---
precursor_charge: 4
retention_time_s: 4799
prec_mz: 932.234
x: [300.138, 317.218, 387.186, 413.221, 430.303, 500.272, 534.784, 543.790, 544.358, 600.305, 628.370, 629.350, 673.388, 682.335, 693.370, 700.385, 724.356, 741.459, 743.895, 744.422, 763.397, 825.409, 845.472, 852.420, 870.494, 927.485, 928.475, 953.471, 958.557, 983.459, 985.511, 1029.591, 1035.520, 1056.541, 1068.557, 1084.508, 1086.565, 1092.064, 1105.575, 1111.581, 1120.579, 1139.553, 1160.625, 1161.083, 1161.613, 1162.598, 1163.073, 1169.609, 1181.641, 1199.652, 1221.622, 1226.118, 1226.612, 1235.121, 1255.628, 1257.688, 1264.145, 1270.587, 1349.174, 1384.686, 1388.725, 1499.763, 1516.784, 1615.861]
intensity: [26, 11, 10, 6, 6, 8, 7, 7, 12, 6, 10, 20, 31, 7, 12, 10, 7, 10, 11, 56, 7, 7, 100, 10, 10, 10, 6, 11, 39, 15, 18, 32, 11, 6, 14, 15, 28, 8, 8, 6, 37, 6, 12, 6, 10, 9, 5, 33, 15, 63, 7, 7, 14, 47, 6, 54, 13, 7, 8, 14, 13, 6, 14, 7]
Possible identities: {"LGSELKLEDTLWTGLTDTHVQMPMAITAENLAVK": 0.99}
Explained intensity: 87% | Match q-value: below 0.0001 | Protein match: 3-ketoacyl-CoA thiolase, mitochondrial (ACAA2, Q3T0R7) | Position in protein: 138-171 | Protein's organism: Bos taurus
Fragment annotation:
y3 317.218
y4 430.303
y6 673.388
y7 744.422
y8 845.472
y9 958.557
y10 1029.591
y11 1160.625
y12 1257.688
y12^2 629.350
y13 1388.725
y14 1516.784
y15 1615.861
y17^2 927.485
y19^2 1035.520
y20^2 1092.064
y21^2 1120.579
y23^2 1264.145
b4 387.186
b5 500.272
b6 628.370
b7 741.459
b8 870.494
b9 985.511
b10 1086.565
b10^2 543.790
b11 1199.652
b12^2 693.370
b13^2 743.895
b20^2 1105.575
b21^2 1169.609
b22^2 1235.121
b24^2 1349.174
b25^2 1384.686
y14-NH3 1499.763
y21-H2O^2 1111.581
y22-NH3^2 1162.598
y23-NH3^2 1255.628
b10-H2O 1068.557
b10-H2O^2 534.784
b11-H2O 1181.641
b14-H2O^2 763.397
b17-NH3^2 928.475
b21-NH3^2 1161.083
b22-H2O^2 1226.118
b22-NH3^2 1226.612
internal PMA 300.138
internal PMAI 413.221

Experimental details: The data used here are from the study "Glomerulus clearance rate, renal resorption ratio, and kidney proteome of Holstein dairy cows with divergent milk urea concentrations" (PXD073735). The sample was taken from Bos taurus. Sample details: strain: German Holstein; material: kidney cortex and medulla; medium: total mixed ration, 15% crude protein. Proteolysis was carried out with trypsin. The instrument used was Q Exactive HF.